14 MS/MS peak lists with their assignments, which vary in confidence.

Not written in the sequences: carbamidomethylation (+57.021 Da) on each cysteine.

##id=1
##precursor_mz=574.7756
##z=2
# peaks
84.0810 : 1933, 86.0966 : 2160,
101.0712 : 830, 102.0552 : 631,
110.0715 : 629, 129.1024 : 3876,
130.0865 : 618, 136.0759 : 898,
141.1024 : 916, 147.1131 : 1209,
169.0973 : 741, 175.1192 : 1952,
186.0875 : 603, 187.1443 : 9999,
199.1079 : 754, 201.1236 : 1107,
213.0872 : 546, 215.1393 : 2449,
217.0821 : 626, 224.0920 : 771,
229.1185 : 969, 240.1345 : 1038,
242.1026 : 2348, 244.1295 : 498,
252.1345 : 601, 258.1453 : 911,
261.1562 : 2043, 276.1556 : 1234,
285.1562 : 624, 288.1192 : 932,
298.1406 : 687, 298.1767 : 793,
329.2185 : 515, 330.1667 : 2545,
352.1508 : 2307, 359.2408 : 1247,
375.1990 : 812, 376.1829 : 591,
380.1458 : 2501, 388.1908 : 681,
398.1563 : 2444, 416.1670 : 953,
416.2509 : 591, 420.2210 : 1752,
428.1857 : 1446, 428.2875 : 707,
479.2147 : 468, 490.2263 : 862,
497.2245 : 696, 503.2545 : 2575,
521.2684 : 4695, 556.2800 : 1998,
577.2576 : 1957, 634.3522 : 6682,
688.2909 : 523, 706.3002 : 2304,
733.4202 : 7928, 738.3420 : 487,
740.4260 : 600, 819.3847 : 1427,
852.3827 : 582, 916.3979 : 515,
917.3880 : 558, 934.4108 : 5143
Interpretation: TLDIESNN[Deamidated]NK - 0.65 or TLDIESN[Deamidated]NNK - 0.30
Localization is not certain.
Peak annotations (first sequence):
m/z 187.1443: a2
m/z 934.4108: y8
m/z 129.1024: y1-H2O
m/z 330.1667: b3
m/z 215.1393: b2
m/z 706.3002: y6
m/z 86.0966: Imm-L/I
m/z 261.1562: y2
m/z 577.2576: y5
m/z 84.0810: Imm-K-NH3
m/z 819.3847: y7
m/z 147.1131: y1
m/z 490.2263: y4
m/z 102.0552: Imm-E
m/z 130.0865: y1-NH3
m/z 376.1829: y3
m/z 917.3880: y8-NH3
m/z 688.2909: y6-H2O
m/z 916.3979: y8-H2O
m/z 244.1295: y2-NH3

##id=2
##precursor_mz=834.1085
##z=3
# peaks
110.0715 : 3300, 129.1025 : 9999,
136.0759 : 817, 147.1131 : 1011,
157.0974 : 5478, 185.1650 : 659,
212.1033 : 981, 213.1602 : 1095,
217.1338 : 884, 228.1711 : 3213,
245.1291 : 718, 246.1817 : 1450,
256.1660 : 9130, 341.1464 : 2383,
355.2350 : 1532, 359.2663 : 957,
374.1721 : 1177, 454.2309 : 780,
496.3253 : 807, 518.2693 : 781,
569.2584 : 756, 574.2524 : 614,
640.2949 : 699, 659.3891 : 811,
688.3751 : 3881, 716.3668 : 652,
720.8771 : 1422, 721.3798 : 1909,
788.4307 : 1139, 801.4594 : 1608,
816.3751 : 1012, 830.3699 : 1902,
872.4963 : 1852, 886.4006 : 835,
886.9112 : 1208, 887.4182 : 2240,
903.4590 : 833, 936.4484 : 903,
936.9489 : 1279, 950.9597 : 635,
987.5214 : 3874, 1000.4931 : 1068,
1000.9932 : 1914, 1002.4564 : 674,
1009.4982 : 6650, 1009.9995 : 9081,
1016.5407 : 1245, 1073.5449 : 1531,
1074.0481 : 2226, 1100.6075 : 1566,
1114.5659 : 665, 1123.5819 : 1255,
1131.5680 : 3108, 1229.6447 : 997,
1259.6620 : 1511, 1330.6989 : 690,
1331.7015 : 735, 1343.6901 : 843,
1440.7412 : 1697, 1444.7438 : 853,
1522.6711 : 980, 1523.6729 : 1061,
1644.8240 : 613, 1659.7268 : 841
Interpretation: [Acetyl]-IVVKPFEAENAKDLDEYHIVK as its M+1 isotope - 0.99
Formula: C115H179N27O35
Peak annotations:
m/z 129.1025: y1-H2O
m/z 1009.9995: y17^2 iso1
m/z 1009.4982: y17^2
m/z 110.0715: Imm-H
m/z 228.1711: y2-H2O
m/z 1131.5680: y9
m/z 1074.0481: y18^2 iso1
m/z 1000.9932: y17-NH3^2
m/z 1073.5449: y18^2
m/z 1259.6620: y10
m/z 246.1817: y2
m/z 1016.5407: y8
m/z 374.1721: PFE internal
m/z 788.4307: y6
m/z 1000.4931: y17-H2O^2
m/z 147.1131: y1
m/z 359.2663: y3
m/z 1444.7438: y12
m/z 903.4590: y7
m/z 136.0759: Imm-Y
m/z 659.3891: y5
m/z 496.3253: y4
m/z 1331.7015: y11 iso1
m/z 1330.6989: y11
m/z 574.2524: PFEAE internal
m/z 1644.8240: y14

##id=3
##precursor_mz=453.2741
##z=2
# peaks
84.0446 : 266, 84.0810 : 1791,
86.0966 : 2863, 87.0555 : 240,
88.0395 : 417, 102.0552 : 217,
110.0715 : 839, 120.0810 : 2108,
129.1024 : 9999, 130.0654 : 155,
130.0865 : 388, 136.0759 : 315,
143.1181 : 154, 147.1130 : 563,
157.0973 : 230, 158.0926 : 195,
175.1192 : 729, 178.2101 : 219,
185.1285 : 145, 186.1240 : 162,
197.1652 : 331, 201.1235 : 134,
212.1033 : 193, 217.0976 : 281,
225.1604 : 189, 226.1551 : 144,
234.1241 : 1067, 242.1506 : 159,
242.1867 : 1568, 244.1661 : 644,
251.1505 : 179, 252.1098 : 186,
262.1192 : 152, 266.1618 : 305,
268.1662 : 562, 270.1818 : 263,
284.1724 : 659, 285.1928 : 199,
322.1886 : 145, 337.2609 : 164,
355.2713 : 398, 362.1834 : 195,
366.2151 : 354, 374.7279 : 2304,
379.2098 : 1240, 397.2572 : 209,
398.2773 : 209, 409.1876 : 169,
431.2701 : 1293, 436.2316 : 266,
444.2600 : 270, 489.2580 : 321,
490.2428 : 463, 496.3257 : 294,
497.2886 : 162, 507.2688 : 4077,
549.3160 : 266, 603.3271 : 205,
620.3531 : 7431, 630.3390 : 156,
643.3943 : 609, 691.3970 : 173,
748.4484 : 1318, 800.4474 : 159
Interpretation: [Acetyl]-LKIQGFR as its M+2 isotope - 0.90
Formula: C42H70N12O10
Peak annotations:
m/z 620.3531: y5
m/z 507.2688: y4
m/z 86.0966: Imm-L/I
m/z 374.7279: y6^2
m/z 120.0810: Imm-F
m/z 84.0810: Imm-K-NH3
m/z 242.1867: KI internal
m/z 748.4484: y6
m/z 379.2098: y3
m/z 175.1192: y1
m/z 490.2428: y4-NH3
m/z 366.2151: y6-NH3^2
m/z 489.2580: y4-H2O
m/z 84.0446: Imm-Q-NH3
m/z 603.3271: y5-NH3
m/z 158.0926: y1-NH3
m/z 362.1834: y3-NH3
m/z 242.1506: IQ internal
m/z 322.1886: y2

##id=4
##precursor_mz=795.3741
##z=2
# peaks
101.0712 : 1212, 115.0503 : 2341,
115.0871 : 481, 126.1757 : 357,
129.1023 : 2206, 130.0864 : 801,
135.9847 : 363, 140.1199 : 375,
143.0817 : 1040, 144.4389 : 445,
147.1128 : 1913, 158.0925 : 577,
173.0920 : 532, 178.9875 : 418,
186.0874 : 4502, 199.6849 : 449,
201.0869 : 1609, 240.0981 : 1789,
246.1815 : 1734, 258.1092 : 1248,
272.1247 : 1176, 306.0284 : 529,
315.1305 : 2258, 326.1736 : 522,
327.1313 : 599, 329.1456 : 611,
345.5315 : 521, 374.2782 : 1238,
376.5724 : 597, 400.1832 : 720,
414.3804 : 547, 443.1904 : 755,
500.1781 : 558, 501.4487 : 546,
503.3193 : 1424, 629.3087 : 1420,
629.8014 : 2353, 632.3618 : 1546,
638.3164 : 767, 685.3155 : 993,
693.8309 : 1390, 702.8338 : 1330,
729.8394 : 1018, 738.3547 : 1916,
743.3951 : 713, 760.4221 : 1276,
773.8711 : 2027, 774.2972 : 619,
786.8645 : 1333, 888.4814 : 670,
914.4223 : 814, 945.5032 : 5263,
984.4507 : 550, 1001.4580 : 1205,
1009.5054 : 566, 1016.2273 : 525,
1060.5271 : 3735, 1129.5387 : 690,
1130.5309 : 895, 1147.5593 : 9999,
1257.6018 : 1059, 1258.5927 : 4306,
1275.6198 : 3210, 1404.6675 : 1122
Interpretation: [Acetyl]-AAEQSDGQQEEKVK as its M+1 isotope - 0.99
Formula: C64H105N19O28
Peak annotations:
m/z 1147.5593: y10
m/z 945.5032: y8
m/z 186.0874: GQ internal
m/z 1258.5927: y11-NH3
m/z 1060.5271: y9
m/z 1275.6198: y11
m/z 629.8014: y11-NH3^2
m/z 129.1023: y1-H2O
m/z 738.3547: y13^2
m/z 147.1128: y1
m/z 240.0981: EQ-H2O internal
m/z 246.1815: y2
m/z 201.0869: AE internal
m/z 632.3618: y5
m/z 503.3193: y4
m/z 629.3087: y11-H2O^2
m/z 693.8309: y12-H2O^2
m/z 702.8338: y12^2
m/z 760.4221: y6
m/z 258.1092: EQ internal
m/z 374.2782: y3
m/z 101.0712: Imm-Q
m/z 1404.6675: y12
m/z 1257.6018: y11-H2O
m/z 729.8394: y13-NH3^2
m/z 1130.5309: y10-NH3
m/z 130.0864: y1-NH3
m/z 638.3164: y11^2
m/z 443.1904: GQQE internal
m/z 743.3951: y6-NH3
m/z 1129.5387: y10-H2O
m/z 888.4814: y7
m/z 329.1456: AEQ internal
m/z 158.0925: GQ-CO internal
m/z 173.0920: AE-CO internal

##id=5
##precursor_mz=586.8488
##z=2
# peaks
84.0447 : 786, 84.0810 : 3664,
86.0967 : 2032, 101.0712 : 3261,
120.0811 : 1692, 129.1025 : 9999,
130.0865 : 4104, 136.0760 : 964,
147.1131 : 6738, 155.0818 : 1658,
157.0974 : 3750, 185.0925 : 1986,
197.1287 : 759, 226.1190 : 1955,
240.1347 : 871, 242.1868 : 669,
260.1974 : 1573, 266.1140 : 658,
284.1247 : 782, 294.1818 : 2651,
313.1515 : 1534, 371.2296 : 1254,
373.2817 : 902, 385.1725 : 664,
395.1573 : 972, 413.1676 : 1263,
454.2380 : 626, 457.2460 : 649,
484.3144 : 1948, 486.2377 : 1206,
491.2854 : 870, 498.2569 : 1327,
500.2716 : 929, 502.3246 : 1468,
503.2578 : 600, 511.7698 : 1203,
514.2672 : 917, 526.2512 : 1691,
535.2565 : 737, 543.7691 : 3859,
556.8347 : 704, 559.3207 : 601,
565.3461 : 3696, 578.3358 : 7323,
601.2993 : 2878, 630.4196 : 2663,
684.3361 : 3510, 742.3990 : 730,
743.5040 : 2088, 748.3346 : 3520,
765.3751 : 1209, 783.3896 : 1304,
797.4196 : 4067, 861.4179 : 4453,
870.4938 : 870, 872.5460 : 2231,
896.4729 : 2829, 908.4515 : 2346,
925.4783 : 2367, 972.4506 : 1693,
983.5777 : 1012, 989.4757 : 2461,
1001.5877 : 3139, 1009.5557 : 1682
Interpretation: no reliable match

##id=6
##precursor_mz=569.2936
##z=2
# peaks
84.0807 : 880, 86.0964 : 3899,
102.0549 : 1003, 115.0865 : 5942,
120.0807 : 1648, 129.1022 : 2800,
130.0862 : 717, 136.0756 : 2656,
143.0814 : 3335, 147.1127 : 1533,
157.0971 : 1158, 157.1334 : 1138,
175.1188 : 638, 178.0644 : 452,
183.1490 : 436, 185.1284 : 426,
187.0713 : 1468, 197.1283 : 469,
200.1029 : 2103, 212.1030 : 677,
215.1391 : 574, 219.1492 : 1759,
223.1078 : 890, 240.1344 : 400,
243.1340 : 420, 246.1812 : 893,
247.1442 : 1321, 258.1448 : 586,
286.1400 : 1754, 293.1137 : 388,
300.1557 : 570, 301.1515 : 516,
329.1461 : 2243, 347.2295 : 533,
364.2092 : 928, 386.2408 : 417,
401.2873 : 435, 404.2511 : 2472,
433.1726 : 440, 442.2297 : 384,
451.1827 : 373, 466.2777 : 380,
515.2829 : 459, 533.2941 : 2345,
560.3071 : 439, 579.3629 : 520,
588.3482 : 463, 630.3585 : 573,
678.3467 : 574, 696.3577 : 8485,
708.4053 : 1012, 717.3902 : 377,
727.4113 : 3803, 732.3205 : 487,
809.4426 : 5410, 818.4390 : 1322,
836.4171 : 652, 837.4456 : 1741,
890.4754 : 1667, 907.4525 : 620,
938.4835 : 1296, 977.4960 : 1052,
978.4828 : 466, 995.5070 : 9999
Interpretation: [Acetyl]-VGEIYEGTVK as its M+1 isotope - 0.90
Formula: C51H81N11O18
Peak annotations:
m/z 995.5070: y9
m/z 696.3577: y6
m/z 809.4426: y7
m/z 86.0964: Imm-L/I
m/z 129.1022: y1-H2O
m/z 136.0756: Imm-Y
m/z 404.2511: y4
m/z 533.2941: y5
m/z 147.1127: y1
m/z 187.0713: GE internal
m/z 938.4835: y8
m/z 977.4960: y9-H2O
m/z 102.0549: Imm-E
m/z 246.1812: y2
m/z 84.0807: Imm-K-NH3
m/z 130.0862: y1-NH3
m/z 258.1448: y5-H2O^2
m/z 678.3467: y6-H2O
m/z 215.1391: EI-CO internal
m/z 300.1557: a3
m/z 347.2295: y3
m/z 978.4828: y9-NH3
m/z 515.2829: y5-H2O
m/z 243.1340: EI internal
m/z 386.2408: y4-H2O
m/z 293.1137: YE internal
m/z 451.1827: YEGT internal

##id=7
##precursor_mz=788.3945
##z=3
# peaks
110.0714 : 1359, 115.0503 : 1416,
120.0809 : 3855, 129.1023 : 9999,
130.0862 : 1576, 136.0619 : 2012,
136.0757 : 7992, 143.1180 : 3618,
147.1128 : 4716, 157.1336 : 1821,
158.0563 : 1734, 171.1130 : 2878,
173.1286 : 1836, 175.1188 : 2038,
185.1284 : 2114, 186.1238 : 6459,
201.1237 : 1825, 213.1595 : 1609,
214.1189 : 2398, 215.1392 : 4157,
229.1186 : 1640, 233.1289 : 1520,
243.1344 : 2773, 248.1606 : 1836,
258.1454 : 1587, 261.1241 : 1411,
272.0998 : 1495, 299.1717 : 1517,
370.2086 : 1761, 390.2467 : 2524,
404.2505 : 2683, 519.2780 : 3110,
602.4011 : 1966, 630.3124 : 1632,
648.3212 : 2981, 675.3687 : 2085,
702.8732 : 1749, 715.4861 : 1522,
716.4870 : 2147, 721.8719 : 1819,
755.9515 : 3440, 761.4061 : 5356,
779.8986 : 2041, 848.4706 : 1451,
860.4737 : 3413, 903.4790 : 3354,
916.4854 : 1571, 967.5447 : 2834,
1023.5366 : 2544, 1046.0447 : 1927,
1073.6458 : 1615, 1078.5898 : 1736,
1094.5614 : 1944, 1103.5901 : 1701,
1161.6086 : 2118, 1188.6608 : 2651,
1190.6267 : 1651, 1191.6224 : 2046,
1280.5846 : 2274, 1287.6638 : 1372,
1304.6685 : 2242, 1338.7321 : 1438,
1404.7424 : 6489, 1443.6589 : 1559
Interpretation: no confident match

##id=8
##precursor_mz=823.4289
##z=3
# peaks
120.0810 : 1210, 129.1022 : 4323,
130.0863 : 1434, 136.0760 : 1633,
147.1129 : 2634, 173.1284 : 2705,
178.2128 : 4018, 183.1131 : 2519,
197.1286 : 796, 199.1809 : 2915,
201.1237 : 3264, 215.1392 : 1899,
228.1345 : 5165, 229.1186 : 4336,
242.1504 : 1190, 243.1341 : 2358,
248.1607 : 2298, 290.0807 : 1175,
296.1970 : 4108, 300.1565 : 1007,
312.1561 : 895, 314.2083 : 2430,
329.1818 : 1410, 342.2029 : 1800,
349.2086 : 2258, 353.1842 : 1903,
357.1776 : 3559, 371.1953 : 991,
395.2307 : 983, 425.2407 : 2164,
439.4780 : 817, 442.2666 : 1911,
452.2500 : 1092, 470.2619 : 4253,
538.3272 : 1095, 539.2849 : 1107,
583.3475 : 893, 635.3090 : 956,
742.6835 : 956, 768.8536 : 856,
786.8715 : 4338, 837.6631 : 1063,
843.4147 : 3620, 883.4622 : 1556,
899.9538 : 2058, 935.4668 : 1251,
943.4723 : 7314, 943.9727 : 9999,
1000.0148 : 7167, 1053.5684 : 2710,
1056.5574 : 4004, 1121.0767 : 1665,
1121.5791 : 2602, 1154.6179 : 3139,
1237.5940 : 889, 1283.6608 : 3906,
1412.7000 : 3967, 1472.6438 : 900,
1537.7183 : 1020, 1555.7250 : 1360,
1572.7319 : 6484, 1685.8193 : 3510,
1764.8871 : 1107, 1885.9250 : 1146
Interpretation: GAVELISLICEETGIRNYTTTK - 0.99
Formula: C106H178N28O37S
Peak annotations:
m/z 943.9727: y16^2 iso1
m/z 943.4723: y16^2
m/z 1000.0148: y17^2
m/z 1572.7319: y13
m/z 228.1345: b3
m/z 786.8715: y13^2
m/z 229.1186: VE internal
m/z 129.1022: y1-H2O
m/z 470.2619: b5
m/z 296.1970: LIS-H2O internal
m/z 1412.7000: y12
m/z 1283.6608: y11
m/z 843.4147: y14^2
m/z 357.1776: b4
m/z 1685.8193: y14
m/z 201.1237: IS internal
m/z 1154.6179: y10
m/z 1053.5684: y9
m/z 173.1284: IS-CO internal
m/z 147.1129: y1
m/z 1121.5791: y19^2 iso1
m/z 183.1131: IS-H2O internal
m/z 314.2083: LIS internal
m/z 243.1341: EL internal
m/z 248.1607: y2
m/z 349.2086: y3
m/z 899.9538: y15^2
m/z 442.2666: a5
m/z 215.1392: EL-CO internal
m/z 342.2029: VEL internal
m/z 1121.0767: y19^2
m/z 136.0760: Imm-Y
m/z 883.4622: y7
m/z 130.0863: y1-NH3
m/z 329.1818: a4
m/z 290.0807: CE internal
m/z 1885.9250: y16
m/z 452.2500: b5-H2O
m/z 300.1565: AVE internal
m/z 583.3475: b6

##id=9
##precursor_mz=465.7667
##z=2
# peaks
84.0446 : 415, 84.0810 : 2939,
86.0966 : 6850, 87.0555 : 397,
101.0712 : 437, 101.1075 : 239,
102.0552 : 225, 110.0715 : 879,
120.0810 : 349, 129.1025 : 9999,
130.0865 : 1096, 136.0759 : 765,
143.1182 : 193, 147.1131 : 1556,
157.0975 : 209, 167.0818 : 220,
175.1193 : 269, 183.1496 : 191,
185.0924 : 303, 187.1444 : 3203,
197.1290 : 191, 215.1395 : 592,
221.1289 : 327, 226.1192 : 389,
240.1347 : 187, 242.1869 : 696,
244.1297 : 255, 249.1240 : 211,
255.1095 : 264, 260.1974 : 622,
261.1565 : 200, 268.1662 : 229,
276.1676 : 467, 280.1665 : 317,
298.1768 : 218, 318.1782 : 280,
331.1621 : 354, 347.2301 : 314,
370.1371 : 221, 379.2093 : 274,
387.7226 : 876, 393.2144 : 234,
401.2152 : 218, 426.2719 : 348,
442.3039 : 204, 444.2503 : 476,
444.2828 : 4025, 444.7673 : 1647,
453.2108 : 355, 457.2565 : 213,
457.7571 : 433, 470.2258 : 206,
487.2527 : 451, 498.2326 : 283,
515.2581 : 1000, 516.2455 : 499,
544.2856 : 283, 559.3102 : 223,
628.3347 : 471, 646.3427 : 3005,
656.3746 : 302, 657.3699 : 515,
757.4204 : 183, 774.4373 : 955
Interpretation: [Acetyl]-LKSDPSLK as its M+1 isotope - 0.90
Formula: C41H72N10O14
Peak annotations:
m/z 129.1025: y1-H2O
m/z 86.0966: Imm-L/I
m/z 444.2828: y4
m/z 646.3427: y6
m/z 84.0810: Imm-K-NH3
m/z 147.1131: y1
m/z 130.0865: y1-NH3
m/z 774.4373: y7
m/z 387.7226: y7^2
m/z 242.1869: y2-H2O
m/z 260.1974: y2
m/z 628.3347: y6-H2O
m/z 331.1621: KSD internal
m/z 426.2719: y4-H2O
m/z 280.1665: PSL-H2O internal
m/z 347.2301: y3
m/z 379.2093: y7-NH3^2
m/z 101.1075: Imm-K
m/z 559.3102: y5
m/z 298.1768: PSL internal

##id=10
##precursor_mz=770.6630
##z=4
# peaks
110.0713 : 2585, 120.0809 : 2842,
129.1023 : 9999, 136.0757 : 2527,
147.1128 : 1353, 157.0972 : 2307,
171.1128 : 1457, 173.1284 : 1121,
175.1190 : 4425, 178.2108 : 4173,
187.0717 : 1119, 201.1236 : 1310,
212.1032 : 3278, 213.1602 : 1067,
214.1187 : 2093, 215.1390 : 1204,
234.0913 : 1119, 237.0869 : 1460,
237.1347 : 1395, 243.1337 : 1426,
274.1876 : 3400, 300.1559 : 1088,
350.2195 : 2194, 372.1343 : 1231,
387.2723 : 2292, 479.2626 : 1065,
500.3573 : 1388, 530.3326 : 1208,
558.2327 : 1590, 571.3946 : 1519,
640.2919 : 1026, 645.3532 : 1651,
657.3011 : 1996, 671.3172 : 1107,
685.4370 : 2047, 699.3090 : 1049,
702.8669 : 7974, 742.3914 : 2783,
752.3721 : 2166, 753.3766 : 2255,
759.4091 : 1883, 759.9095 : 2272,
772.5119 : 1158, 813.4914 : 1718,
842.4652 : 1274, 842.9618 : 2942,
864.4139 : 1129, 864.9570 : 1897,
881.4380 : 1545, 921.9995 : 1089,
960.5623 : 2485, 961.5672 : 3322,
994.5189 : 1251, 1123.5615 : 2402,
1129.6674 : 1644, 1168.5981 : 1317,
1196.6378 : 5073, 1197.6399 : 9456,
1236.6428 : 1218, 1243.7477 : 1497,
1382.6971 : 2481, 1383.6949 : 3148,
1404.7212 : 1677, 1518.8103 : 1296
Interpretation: no peptide assigned

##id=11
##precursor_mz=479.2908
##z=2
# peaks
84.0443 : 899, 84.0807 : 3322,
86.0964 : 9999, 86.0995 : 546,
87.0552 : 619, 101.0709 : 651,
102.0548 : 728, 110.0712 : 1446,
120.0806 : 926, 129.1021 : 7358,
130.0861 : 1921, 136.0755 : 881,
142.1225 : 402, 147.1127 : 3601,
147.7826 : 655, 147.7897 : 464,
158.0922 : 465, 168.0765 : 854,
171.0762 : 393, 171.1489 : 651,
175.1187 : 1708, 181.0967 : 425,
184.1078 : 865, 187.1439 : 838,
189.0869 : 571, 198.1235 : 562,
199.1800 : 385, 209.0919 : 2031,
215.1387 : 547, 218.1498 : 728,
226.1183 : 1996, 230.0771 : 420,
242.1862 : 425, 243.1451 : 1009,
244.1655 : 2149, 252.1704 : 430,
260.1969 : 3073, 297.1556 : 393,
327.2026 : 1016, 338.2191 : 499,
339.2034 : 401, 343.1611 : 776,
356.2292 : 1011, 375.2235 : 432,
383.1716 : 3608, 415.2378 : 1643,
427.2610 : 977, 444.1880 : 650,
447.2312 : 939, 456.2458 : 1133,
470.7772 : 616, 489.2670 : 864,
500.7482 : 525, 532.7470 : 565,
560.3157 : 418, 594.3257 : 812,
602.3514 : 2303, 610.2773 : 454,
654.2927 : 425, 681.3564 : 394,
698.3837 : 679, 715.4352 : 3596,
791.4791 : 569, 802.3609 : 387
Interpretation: NKIINN[Deamidated]IK - 0.95
Formula: C42H76N12O13
Peak annotations:
m/z 86.0964: Imm-L/I
m/z 129.1021: y1-H2O
m/z 147.1127: y1
m/z 715.4352: y6
m/z 84.0807: Imm-K-NH3
m/z 260.1969: y2
m/z 602.3514: y5
m/z 226.1183: b2-NH3
m/z 130.0861: y1-NH3
m/z 456.2458: IINN[Deamidated] internal
m/z 356.2292: b3
m/z 243.1451: b2
m/z 489.2670: y4
m/z 343.1611: INN[Deamidated] internal
m/z 698.3837: b6
m/z 87.0552: a1
m/z 470.7772: parent-NH3^2
m/z 338.2191: b3-H2O
m/z 375.2235: y3
m/z 242.1862: y2-H2O
m/z 230.0771: NN[Deamidated] internal
m/z 339.2034: b3-NH3
m/z 681.3564: b6-NH3

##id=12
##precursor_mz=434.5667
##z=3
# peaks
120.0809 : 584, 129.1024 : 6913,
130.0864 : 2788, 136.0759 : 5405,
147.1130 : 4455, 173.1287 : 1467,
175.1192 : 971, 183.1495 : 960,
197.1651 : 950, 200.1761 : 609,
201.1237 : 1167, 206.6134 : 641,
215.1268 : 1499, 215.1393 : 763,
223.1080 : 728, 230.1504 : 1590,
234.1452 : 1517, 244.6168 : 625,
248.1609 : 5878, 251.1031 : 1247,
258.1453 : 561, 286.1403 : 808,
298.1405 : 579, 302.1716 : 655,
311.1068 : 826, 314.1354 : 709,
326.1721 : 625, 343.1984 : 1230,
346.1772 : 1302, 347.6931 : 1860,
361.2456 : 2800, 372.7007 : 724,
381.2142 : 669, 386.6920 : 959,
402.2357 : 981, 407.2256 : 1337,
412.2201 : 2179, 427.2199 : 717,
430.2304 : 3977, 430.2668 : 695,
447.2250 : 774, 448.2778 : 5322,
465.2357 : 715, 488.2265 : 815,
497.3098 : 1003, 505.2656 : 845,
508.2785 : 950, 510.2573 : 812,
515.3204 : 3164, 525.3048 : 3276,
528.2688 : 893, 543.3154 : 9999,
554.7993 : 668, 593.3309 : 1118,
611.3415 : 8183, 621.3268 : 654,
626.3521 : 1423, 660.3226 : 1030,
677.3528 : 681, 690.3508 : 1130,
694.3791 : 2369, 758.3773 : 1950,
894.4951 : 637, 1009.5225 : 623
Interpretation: KVDSLM[Oxidation]YSLTK as its M+1 isotope - 0.99
Formula: C57H97N13O19S
Peak annotations:
m/z 543.3154: b5
m/z 611.3415: y5
m/z 129.1024: y1-H2O
m/z 248.1609: y2
m/z 136.0759: Imm-Y
m/z 448.2778: y4
m/z 147.1130: y1
m/z 430.2304: b4
m/z 525.3048: b5-H2O
m/z 515.3204: a5
m/z 361.2456: y3
m/z 130.0864: y1-NH3
m/z 694.3791: y6-CH4SO
m/z 412.2201: b4-H2O
m/z 758.3773: y6
m/z 230.1504: y2-H2O
m/z 173.1287: SL-CO internal
m/z 626.3521: b6-CH4SO
m/z 251.1031: YS internal
m/z 343.1984: b3
m/z 201.1237: SL internal
m/z 690.3508: b6
m/z 593.3309: y5-H2O
m/z 402.2357: a4
m/z 311.1068: M[Oxidation]Y internal
m/z 215.1393: LT internal
m/z 223.1080: YS-CO internal
m/z 465.2357: YSLT internal
m/z 430.2668: y4-H2O
m/z 302.1716: SLT internal
m/z 206.6134: b4-H2O^2
m/z 894.4951: y8-CH4SO
m/z 326.1721: b3-NH3
m/z 1009.5225: y9-CH4SO
m/z 200.1761: a2

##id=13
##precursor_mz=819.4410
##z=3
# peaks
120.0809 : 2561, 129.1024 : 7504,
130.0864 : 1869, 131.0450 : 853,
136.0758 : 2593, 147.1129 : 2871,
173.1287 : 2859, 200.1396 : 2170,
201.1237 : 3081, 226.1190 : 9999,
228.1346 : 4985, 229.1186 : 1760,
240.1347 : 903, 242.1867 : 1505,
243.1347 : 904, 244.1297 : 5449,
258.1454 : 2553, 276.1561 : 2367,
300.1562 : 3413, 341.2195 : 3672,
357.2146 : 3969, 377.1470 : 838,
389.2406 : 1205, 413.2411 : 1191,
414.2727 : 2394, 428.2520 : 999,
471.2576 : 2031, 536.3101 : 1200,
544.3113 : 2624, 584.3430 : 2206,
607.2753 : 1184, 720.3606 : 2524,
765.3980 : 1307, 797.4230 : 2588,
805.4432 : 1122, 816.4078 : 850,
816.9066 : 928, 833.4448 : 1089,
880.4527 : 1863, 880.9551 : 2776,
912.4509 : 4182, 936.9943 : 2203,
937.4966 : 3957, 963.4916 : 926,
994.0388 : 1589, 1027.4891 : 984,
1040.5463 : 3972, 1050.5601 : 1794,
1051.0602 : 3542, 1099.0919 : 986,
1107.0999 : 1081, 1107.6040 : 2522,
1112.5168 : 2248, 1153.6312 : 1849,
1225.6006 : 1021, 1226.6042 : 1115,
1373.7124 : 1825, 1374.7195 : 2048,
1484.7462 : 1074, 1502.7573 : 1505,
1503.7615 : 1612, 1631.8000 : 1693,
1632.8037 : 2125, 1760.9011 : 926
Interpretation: [Acetyl]-SILN[Deamidated]ILKEEGYIKDFNFLEK - 0.99
Formula: C115H178N24O35
Peak annotations:
m/z 129.1024: y1-H2O
m/z 912.4509: y7
m/z 1040.5463: y8
m/z 357.2146: IKD internal
m/z 937.4966: y15^2 iso1
m/z 1051.0602: y17^2
m/z 147.1129: y1
m/z 880.9551: y14^2 iso1
m/z 136.0758: Imm-Y
m/z 797.4230: y6
m/z 120.0809: Imm-F
m/z 258.1454: y2-H2O
m/z 276.1561: y2
m/z 936.9943: y15^2
m/z 1632.8037: y13 iso1
m/z 1374.7195: y11 iso1
m/z 130.0864: y1-NH3
m/z 880.4527: y14^2
m/z 1153.6312: y9
m/z 1373.7124: y11
m/z 1631.8000: y13
m/z 1503.7615: y12 iso1
m/z 1502.7573: y12
m/z 389.2406: y3
m/z 536.3101: y4
m/z 1484.7462: y12-H2O
m/z 816.9066: y13^2 iso1
m/z 243.1347: b2
m/z 816.4078: y13^2
m/z 377.1470: DFN internal

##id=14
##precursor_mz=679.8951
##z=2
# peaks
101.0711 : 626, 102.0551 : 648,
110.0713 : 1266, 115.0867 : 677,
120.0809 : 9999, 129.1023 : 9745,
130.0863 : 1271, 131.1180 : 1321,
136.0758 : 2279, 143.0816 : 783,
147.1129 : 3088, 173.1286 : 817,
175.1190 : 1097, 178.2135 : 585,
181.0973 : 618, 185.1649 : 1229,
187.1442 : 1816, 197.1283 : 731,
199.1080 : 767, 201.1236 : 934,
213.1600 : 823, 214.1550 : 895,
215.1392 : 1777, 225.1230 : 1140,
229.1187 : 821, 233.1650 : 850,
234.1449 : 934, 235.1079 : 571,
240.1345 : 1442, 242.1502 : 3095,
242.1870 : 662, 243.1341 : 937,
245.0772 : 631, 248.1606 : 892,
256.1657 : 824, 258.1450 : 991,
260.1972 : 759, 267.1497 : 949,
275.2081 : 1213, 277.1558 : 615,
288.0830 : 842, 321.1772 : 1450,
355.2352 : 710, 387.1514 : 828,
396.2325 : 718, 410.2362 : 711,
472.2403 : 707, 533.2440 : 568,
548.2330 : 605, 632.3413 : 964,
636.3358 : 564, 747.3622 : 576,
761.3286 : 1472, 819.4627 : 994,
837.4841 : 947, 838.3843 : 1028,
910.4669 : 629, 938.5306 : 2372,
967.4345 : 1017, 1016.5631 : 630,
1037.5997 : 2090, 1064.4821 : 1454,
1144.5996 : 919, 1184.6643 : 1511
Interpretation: unidentified

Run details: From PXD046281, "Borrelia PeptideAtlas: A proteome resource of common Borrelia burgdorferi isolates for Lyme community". The sample analysed here came from Borreliella burgdorferi. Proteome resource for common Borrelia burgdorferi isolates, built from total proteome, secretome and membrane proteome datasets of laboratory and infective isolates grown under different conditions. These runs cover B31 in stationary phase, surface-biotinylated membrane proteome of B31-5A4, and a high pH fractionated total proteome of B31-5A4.